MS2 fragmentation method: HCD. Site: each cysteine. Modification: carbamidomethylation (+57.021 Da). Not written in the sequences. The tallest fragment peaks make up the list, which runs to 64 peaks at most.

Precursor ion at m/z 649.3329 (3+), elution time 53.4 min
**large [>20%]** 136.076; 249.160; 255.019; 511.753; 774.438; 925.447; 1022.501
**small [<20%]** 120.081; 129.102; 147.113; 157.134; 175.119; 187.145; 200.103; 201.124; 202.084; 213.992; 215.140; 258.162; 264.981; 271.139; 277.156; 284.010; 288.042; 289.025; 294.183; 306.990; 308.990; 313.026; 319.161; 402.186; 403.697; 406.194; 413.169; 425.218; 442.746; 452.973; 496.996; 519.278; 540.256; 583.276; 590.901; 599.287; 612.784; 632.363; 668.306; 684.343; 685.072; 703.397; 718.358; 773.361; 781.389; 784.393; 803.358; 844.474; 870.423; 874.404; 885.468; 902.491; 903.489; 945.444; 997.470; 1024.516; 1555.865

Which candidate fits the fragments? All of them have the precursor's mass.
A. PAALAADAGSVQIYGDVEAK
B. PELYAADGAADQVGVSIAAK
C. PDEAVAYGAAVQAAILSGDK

(C)

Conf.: 0.99
Annotation:
* 129.102 = y1-H2O
* 136.076 = immonium Y
* 147.113 = y1
* 200.103 = int. GAA
* 271.139 = int. QAA
* 319.161 = y3
* 406.194 = y4
* 413.169 = b4
* 442.746 = y9-H2O(2+)
* 519.278 = y5
* 583.276 = b6
* 632.363 = y6
* 703.397 = y7
* 774.438 = y8
* 803.358 = b8
* 874.404 = b9
* 885.468 = y9-NH3
* 902.491 = y9
* 903.489 = y9 isotope
* 945.444 = b10